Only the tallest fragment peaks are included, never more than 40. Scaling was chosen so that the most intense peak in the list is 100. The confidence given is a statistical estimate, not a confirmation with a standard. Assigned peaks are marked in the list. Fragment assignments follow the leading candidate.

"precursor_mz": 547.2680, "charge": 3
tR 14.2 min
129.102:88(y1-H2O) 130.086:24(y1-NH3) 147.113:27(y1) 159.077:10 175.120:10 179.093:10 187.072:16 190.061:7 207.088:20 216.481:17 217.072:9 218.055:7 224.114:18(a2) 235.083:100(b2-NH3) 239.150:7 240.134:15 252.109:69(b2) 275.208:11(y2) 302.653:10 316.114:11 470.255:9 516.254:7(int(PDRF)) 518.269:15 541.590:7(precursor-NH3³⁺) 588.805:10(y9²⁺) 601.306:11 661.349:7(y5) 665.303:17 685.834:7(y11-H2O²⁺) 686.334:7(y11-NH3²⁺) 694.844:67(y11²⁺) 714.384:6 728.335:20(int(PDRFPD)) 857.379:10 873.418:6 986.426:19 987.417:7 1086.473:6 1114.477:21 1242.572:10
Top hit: NHPDRFPDEEQKK [99%]
Chemical formula: C70H106N22O24; Theoretical neutral mass: 1638.7750 Da; Precursor mass error: +4.3 ppm; Share of listed intensity explained: 62%; Backbone bonds with an ion: 5 of 12; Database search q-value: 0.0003; Taxon: Echinococcus multilocularis; Observed mass: 1638.782 Da

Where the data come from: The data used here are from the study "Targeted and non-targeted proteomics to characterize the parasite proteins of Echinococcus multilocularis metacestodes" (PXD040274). The sample under study is from Echinococcus multilocularis. Conditions of this sample: material: metacestode vesicle tissue; method: nanoLC C18, Q Exactive, data-dependent label-free. Protease for the digest: trypsin. Acquired with HCD fragmentation.